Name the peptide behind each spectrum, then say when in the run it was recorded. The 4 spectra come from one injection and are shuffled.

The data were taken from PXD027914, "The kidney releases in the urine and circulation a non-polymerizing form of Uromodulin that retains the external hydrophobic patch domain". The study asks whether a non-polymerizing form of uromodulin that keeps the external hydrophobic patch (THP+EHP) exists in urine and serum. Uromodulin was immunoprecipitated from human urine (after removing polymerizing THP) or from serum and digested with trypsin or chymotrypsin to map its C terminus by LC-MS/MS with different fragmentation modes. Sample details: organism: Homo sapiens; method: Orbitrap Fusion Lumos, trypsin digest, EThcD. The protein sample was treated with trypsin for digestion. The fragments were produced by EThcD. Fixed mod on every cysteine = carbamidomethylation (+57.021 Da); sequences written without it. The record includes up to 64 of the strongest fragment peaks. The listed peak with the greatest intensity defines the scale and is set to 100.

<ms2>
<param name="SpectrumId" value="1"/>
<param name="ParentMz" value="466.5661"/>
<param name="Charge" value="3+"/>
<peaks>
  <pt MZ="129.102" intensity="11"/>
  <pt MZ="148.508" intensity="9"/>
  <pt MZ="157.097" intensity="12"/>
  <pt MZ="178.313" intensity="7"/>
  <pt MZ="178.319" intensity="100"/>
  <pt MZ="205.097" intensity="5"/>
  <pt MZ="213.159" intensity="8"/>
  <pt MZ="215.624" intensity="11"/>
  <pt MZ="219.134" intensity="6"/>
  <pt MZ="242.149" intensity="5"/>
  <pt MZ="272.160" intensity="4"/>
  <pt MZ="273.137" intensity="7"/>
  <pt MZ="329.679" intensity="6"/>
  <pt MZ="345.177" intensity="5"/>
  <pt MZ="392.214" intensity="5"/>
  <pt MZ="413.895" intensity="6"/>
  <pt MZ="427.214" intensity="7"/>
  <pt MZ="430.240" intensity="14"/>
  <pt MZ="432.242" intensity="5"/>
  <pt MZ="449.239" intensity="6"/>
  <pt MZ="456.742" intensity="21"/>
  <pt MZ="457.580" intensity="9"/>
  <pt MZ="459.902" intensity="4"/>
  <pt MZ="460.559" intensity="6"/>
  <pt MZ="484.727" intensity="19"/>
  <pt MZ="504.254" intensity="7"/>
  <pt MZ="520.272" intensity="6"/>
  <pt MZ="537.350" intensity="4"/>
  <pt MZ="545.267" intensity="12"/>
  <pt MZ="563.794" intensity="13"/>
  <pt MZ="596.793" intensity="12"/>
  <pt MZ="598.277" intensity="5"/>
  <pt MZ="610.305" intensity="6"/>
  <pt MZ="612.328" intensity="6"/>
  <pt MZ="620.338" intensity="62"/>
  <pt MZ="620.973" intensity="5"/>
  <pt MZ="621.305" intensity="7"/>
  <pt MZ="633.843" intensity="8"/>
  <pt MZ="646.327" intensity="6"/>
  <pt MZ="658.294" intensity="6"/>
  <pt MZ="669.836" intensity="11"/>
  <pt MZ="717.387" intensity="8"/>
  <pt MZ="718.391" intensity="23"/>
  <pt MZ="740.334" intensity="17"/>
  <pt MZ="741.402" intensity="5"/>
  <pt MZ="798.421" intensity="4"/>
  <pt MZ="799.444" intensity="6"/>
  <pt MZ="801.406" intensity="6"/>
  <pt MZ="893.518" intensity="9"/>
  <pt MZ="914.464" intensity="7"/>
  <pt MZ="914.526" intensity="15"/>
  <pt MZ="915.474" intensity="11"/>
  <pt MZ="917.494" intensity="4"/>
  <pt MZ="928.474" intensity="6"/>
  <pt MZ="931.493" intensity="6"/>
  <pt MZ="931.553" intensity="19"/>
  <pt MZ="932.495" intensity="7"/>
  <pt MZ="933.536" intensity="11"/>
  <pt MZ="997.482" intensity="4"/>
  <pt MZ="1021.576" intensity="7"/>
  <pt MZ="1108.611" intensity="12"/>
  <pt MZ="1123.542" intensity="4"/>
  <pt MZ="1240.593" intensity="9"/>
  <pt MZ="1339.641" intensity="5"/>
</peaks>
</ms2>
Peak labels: 430.240 [y4], 215.624 [y4^2], 545.267 [y5], 273.137 [y5^2], 329.679 [y6^2], 741.402 [z7], 798.421 [z8], 740.334 [b7], 427.214 [b8^2], 484.727 [b9^2], 658.294 [c6], 1240.593 [c12], 460.559 [prec-H2O^3]
Peptide candidates:
1. YAHPDGVIDPTGR, probability 99%
Retention time: 38.2 min

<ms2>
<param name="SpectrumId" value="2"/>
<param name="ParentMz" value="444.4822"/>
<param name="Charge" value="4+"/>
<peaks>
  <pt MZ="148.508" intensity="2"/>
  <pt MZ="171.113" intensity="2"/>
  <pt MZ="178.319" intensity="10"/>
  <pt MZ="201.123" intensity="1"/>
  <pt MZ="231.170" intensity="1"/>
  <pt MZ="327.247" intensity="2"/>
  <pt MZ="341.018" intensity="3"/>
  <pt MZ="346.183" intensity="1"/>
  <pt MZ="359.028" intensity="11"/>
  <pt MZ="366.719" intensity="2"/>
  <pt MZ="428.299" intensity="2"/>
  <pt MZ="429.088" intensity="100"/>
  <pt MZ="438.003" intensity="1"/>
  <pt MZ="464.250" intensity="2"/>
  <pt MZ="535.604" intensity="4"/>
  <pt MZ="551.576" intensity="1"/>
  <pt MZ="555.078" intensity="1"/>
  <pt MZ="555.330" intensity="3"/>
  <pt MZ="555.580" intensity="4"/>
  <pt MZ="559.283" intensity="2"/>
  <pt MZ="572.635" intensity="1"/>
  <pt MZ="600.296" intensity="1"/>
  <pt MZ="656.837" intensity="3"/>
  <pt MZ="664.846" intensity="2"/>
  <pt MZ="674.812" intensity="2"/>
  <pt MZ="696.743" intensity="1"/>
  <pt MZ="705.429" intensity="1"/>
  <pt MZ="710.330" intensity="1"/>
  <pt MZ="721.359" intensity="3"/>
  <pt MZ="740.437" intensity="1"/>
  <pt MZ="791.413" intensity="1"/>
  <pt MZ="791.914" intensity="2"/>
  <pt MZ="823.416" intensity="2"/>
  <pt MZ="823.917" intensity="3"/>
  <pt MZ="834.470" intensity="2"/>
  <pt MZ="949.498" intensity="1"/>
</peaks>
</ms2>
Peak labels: 664.846 [y11^2], 535.604 [y13^3], 559.283 [y14^3], 428.299 [z4], 600.296 [z10^2], 656.837 [z11^2], 721.359 [z12^2], 171.113 [b2], 464.250 [c4], 705.429 [c6], 834.470 [c7], 949.498 [c8], 674.812 [c11^2], 710.330 [c12^2], 823.416 [c14^2], 823.917 [c14^2 13C]
Peptide candidates:
1. VAFELKEDDM(ox)HAILK, probability 99%
Retention time: 60.6 min

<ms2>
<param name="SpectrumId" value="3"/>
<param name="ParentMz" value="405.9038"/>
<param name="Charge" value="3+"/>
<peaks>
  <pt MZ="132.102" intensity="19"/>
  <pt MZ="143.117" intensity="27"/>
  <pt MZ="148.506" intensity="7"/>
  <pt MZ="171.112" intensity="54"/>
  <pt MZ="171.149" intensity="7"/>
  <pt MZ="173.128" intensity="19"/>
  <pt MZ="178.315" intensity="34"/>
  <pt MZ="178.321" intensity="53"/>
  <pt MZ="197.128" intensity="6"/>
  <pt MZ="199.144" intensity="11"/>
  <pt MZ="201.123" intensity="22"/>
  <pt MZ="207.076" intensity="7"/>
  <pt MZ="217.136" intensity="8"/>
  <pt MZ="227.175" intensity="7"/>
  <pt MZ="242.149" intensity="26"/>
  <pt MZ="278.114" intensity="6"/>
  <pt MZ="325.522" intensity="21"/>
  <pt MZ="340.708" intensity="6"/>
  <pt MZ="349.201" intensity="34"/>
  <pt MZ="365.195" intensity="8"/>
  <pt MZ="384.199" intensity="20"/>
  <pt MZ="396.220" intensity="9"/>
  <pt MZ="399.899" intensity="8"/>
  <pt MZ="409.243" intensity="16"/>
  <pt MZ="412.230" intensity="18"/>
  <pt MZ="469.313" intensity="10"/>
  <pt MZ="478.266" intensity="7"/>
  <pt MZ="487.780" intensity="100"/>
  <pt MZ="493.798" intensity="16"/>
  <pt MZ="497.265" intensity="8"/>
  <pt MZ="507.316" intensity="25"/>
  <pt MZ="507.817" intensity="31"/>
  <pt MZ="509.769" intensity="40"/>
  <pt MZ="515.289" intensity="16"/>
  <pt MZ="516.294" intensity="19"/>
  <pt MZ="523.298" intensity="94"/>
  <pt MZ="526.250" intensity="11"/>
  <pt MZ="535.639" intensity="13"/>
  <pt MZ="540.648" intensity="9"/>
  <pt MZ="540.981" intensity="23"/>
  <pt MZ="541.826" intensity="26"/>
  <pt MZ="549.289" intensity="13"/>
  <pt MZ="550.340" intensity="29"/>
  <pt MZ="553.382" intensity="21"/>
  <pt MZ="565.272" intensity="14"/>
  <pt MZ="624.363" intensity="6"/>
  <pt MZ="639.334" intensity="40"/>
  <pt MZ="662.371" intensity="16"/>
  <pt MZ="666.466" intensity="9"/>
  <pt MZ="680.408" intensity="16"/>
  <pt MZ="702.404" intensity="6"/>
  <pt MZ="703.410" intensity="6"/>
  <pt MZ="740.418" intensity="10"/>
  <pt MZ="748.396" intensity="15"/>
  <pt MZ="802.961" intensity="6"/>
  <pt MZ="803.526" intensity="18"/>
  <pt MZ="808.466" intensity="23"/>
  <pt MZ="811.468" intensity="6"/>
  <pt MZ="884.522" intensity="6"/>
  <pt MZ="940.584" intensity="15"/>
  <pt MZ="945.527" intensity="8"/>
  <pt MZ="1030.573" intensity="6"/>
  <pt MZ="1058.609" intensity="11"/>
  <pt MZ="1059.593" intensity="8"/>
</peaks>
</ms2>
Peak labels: 487.780 [y8^2], 325.522 [y8^3], 523.298 [y9^2], 349.201 [y9^3], 409.243 [z3], 748.396 [z6], 515.289 [z9^2], 171.112 [b2], 242.149 [b3], 469.313 [c5], 680.408 [c7], 808.466 [c8], 945.527 [c9], 1058.609 [c10], 1030.573 [z9+H], 143.117 [a2], 399.899 [prec-H2O^3]
Peptide candidates:
1. GLAPINPQHIR, probability 99%
Retention time: 39.8 min

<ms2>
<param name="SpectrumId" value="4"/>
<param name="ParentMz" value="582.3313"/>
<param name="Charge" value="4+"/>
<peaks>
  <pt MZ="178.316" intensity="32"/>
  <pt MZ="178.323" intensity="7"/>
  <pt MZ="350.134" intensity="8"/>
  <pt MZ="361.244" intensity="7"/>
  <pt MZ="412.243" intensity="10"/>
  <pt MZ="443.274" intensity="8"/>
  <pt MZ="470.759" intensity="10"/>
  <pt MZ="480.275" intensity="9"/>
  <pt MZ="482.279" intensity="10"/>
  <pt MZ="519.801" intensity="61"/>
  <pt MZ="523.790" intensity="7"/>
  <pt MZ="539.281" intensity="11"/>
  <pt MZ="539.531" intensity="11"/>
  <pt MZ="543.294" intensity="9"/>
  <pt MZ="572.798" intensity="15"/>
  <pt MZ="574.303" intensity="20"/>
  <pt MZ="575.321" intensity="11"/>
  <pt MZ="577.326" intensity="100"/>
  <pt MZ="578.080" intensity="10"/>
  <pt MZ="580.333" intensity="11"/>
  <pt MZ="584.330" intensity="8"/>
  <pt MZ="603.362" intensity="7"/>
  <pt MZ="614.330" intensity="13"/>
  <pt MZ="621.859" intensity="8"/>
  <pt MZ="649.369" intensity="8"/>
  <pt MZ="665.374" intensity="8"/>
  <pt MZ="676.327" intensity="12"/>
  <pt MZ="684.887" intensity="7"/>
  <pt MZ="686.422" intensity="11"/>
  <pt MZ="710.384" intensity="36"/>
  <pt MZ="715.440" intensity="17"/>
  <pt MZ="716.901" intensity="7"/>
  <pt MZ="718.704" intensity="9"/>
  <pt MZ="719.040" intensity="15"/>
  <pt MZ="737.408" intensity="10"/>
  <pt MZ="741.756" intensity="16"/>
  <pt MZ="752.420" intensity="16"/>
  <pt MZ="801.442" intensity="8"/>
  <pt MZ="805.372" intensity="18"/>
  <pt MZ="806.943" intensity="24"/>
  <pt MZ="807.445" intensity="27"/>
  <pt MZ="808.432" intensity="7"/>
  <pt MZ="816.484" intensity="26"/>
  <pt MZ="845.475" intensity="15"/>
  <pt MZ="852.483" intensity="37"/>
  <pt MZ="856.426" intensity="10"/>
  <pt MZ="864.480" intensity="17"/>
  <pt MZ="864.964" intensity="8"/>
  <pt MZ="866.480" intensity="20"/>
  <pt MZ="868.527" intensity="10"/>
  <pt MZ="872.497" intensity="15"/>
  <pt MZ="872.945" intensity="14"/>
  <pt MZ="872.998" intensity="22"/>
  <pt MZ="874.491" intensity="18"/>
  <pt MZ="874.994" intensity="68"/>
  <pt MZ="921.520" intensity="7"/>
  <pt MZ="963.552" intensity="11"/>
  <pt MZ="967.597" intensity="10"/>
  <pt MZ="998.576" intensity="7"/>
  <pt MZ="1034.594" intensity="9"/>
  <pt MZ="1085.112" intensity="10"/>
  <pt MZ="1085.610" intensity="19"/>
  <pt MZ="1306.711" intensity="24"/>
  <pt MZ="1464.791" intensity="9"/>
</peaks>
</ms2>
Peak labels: 603.362 [y5], 480.275 [y9^2], 523.790 [y10^2], 580.333 [y11^2], 716.901 [y14^2], 752.420 [y15^2], 715.440 [z6], 621.859 [z12^2], 665.374 [z13^2], 921.520 [z18^2], 741.756 [z21^3], 412.243 [b7^2], 584.330 [b11^2], 575.321 [b17^3], 998.576 [c9], 1085.610 [c10], 806.943 [c16^2], 1085.112 [c21^2], 578.080 [prec-NH3^4], 807.445 [c16^2 13C]
Peptide candidates:
1. SRPQQLLASSVLSGNGKPLAFR, probability 99%
Probably co-isolated: DSFGGEIVTIK (2+), giving 350.134 [b3], 361.244 [y3], 805.372 [b8], 816.484 [y8], 963.552 [y9]
Retention time: 83.3 min